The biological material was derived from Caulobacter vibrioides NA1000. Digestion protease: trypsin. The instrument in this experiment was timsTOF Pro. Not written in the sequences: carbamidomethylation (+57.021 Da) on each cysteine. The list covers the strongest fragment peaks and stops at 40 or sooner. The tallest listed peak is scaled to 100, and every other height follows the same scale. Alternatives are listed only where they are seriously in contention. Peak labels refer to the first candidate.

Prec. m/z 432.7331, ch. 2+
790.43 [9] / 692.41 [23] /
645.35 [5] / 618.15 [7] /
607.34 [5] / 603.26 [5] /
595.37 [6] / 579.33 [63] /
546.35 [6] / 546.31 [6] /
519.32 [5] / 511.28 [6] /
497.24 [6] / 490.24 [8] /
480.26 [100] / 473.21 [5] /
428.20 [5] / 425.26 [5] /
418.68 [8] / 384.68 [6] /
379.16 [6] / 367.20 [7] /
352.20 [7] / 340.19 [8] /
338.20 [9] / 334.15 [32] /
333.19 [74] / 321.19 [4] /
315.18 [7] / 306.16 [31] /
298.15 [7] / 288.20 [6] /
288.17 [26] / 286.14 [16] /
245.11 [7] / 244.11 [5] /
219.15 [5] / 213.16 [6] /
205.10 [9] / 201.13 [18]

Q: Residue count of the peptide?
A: 7 residues.

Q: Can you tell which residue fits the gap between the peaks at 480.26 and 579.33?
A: Delta = 99.07; match: valine (V) (residue mass 99.07).

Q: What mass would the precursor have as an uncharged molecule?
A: Take the m/z, subtract 1.00728, multiply what remains by 2, and you get 863.452 Da.

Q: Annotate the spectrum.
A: 333.19 is y2 +WK | 480.26 is y3 +F | 579.33 is y4 +V | 692.41 is y5 +L | 286.14 is b3 +GDL | 315.18 is y2-18 | 338.20 is y5-17^2+ | 213.16 is LV internal | 306.16 is FW-28 internal | 334.15 is FW internal | 546.31 is LVFW internal

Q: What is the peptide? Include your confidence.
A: GDLVFWK
Reliability: 0.95

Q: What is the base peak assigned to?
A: That's y3 at m/z 480.26, in other words the last 3 residues (FWK), charge 1+.

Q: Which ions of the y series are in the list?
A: y2, y3, y4 and y5.